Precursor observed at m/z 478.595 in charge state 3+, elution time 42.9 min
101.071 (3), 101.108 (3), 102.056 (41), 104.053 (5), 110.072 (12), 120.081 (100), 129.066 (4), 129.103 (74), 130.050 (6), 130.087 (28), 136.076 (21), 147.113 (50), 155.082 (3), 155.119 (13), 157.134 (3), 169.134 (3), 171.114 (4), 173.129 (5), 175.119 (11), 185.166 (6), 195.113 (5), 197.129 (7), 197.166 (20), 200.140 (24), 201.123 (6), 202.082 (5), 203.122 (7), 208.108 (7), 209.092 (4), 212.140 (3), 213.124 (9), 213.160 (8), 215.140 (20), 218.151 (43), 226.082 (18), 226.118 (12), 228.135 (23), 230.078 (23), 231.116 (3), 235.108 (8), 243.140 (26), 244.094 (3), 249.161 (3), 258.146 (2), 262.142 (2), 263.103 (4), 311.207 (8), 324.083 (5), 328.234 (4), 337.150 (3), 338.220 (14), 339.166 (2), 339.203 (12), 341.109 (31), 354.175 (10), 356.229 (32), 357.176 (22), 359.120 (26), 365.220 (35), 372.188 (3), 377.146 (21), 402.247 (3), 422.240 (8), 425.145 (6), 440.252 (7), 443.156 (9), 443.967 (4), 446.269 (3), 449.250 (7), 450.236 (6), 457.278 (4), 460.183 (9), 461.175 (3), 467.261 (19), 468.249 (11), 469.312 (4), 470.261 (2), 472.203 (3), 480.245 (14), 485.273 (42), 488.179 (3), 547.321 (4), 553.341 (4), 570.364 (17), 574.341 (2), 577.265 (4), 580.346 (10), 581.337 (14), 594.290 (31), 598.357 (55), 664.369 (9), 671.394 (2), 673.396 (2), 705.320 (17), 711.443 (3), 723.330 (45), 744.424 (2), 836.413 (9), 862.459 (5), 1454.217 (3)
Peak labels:
  147.113 y1 +K
  218.151 y2 +A
  365.220 y3 +F
  480.245 y4 +D
  594.290 y5 +N
  723.330 y6 +E
  836.413 y7 +L
  356.229 b3 +KNI
  485.273 b4 +E
  243.140 b4^2+
  598.357 b5 +I
  711.443 b6 +L
  129.103 y1-H2O
  130.087 y1-NH3
  200.140 y2-H2O
  201.123 y2-NH3
  577.265 y5-NH3
  705.320 y6-H2O
  226.118 b2-NH3
  338.220 b3-H2O
  339.203 b3-NH3
  467.261 b4-H2O
  468.249 b4-NH3
  580.346 b5-H2O
  581.337 b5-NH3
  101.108 a1
  328.234 a3
  457.278 a4
  570.364 a5
  202.082 int. ND-CO
  226.082 int. EN-H2O
  228.135 int. NI
  230.078 int. ND
  235.108 int. DF-CO
  244.094 int. EN
  263.103 int. DF
  339.166 int. NIE-H2O
  341.109 int. END-H2O
  357.176 int. NIE
  359.120 int. END
  377.146 int. NDF
  470.261 int. NIEI
  472.203 int. LEND
  102.056 imm E
  120.081 imm F
Candidate: KNIEILENDFAK, firm
PTMs: none
Elemental formula: C64H104N16O21
Theoretical neutral mass: 1432.7562 Da
Intensity explained: 75%
Cleavages seen: 9 of 11
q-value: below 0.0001
Neutral mass: 1432.763 Da
Order taken from the database: K1-I3

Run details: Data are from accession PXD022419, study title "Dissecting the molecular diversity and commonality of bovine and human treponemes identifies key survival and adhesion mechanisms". The digest was prepared with trypsin. Instrument = Q Exactive.